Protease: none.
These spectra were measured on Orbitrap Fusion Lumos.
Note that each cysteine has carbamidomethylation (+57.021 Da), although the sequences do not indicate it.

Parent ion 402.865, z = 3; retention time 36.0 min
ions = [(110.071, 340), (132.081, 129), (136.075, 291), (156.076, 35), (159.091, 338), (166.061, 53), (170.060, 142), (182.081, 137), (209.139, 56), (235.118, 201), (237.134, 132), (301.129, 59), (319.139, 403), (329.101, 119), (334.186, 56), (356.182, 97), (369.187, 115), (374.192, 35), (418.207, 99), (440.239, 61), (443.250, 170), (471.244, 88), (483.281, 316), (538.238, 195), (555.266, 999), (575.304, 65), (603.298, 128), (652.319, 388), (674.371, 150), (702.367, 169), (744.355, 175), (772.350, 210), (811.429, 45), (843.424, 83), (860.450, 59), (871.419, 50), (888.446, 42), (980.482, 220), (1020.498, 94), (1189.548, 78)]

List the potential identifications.
WPRDPHVHY
Confidence in the match: 99%

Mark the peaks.
mz,ion
555.266,b4
319.139,y2
652.319,b5
110.071,H immonium
159.091,W immonium
136.075,Y immonium
772.350,b6-NH3
235.118,int. PH
538.238,b4-NH3
702.367,int. PRDPHV
182.081,y1
237.134,int. HV
603.298,int. PRDPH
369.187,int. PRD
418.207,y3
1020.498,y8
471.244,int. PHVH
440.239,b3
860.450,a7
301.129,y2-H2O
209.139,int. HV-CO
334.186,int. PHV
871.419,b7-NH3
888.446,b7
374.192,int. HVH

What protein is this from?
Glucocorticoid-induced transcript 1 protein (GLCCI1, Q86VQ1, Homo sapiens), residues 185 to 193.